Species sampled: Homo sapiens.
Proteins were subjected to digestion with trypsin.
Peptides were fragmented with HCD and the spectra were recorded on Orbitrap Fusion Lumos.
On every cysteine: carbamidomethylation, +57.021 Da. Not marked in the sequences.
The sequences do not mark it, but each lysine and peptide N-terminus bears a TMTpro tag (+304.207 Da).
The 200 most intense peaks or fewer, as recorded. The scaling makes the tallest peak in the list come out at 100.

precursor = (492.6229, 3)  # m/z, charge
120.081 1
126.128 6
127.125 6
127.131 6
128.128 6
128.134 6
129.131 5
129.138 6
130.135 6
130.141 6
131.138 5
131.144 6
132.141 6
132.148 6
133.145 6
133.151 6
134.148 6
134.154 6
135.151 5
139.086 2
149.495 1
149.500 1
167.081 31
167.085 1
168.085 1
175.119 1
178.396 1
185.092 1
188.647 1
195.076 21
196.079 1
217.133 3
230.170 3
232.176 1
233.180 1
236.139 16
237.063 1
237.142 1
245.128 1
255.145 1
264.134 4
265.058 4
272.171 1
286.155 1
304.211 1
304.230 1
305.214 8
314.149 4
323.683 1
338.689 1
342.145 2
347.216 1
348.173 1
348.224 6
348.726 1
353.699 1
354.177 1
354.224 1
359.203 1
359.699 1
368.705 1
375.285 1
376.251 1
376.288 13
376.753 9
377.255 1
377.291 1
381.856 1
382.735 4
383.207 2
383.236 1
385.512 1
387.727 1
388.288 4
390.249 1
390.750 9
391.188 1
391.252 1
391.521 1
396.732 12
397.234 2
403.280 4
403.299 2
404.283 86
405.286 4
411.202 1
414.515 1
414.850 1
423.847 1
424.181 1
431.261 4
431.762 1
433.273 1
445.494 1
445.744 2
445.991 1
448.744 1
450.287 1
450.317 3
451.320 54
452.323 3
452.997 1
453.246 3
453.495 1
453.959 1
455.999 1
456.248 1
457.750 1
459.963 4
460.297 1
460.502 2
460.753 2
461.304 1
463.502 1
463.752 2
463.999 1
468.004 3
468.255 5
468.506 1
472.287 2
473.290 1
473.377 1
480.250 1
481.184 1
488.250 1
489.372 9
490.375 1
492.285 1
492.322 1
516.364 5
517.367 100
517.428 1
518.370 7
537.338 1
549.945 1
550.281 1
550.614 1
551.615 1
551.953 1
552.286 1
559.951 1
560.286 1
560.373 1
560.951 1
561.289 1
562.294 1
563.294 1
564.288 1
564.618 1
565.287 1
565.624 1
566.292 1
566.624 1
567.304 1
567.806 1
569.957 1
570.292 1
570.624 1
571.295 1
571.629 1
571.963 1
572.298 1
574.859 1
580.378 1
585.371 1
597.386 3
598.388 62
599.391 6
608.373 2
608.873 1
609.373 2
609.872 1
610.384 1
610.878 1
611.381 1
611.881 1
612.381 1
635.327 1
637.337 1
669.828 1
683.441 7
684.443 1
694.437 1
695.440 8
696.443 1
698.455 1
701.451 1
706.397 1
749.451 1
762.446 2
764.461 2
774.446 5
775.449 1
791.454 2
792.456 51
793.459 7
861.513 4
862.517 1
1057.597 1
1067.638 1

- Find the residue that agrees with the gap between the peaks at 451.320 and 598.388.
  Measured gap 147.068 versus residue mass 147.068: a match to phenylalanine (F).

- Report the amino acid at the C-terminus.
  Lysine (K).

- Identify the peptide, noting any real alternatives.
  VIPS[+79.9663]PFK
Posterior probability: 0.99

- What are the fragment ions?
  517.367 b2
404.283 b1
598.388 y2
451.320 y1
376.288 a1
489.372 a2
695.440 y3
305.214 intact tag
518.370 b2 13C
683.441 b4-H3PO4
128.128 reporter
127.131 reporter
128.134 reporter
132.148 reporter
129.138 reporter
130.135 reporter
134.154 reporter
131.144 reporter
126.128 reporter
134.148 reporter
130.141 reporter
599.391 y2 13C
127.125 reporter
348.224 y3^2+
133.145 reporter
133.151 reporter
132.141 reporter
131.138 reporter
135.151 reporter
129.131 reporter
405.286 b1 13C
431.261 y5-H3PO4^2+
265.058 internal PS[+79.9663]
382.735 y4-H3PO4^2+
459.963 precursor-H3PO4^3+
861.513 y5-H3PO4
452.323 y1 13C
217.133 internal PF-CO
764.461 y4-H3PO4
480.250 y5^2+
460.297 precursor-H3PO4^3+ 13C
696.443 y3 13C
684.443 b4-H3PO4 13C
120.081 F immonium
237.063 internal PS[+79.9663]-CO
431.762 y5-H3PO4^2+ 13C
580.378 y2-H2O
245.128 internal PF
862.517 y5-H3PO4 13C
348.726 y3^2+ 13C
377.291 a1 13C
383.236 y4-H3PO4^2+ 13C
490.375 a2 13C

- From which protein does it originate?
  Serine hydroxymethyltransferase, mitochondrial (SHMT2, P34897), residues 263 to 269.